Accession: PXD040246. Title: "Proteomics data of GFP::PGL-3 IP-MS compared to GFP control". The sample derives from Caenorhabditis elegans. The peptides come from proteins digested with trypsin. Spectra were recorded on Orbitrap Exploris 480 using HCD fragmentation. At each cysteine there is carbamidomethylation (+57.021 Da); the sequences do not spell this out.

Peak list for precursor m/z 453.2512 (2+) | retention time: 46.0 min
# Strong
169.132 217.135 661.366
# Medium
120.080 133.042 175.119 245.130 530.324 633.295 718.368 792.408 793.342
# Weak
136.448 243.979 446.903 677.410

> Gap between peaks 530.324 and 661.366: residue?
Gap 131.042: methionine (M), residue mass 131.040.

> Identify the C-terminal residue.
Residue: arginine (R).

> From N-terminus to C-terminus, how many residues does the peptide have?
Its length is 7 residues.

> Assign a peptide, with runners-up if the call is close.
{"LMMELLR": "98%"}

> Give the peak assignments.
175.119 (y1), 217.135 (a2), 245.130 (b2), 530.324 (y4), 661.366 (y5), 792.408 (y6)

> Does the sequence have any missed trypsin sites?
Zero.